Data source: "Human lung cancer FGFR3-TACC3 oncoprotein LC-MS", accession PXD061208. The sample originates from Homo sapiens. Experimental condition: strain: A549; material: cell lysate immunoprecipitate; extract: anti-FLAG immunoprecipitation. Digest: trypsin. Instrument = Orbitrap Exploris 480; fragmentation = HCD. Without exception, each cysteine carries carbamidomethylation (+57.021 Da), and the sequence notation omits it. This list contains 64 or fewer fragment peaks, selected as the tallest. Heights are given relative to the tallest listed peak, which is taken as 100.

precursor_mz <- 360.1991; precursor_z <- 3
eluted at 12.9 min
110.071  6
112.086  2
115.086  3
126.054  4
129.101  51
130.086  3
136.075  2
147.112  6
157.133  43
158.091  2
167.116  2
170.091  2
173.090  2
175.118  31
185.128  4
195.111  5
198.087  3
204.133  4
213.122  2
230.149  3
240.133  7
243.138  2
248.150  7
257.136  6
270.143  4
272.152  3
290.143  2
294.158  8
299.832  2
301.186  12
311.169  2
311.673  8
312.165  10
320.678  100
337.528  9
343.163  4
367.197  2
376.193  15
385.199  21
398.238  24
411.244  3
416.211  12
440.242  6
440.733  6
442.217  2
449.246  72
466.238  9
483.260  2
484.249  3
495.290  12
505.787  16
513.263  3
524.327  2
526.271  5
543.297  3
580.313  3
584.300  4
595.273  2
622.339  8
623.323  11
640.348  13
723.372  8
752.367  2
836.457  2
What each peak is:
y1	147.112
y2	204.133
y3	301.186
y4	398.238
y5	495.290
y5++	248.150
b2	230.149
b4	416.211
b5	513.263
b5++	257.136
b6	584.300
y1-H2O	129.101
y1-NH3	130.086
b2-NH3	213.122
b3-NH3	270.143
Plausible peptides:
1. TKGEPAPPPGK 99%
PTMs: none | Precursor error: -5.9 ppm | Explained intensity: 24% | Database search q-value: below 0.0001 | Protein match: Zinc finger CCCH domain-containing protein 18 (ZC3H18, Q86VM9) | Organism: Homo sapiens | Precursor neutral mass: 1077.575 Da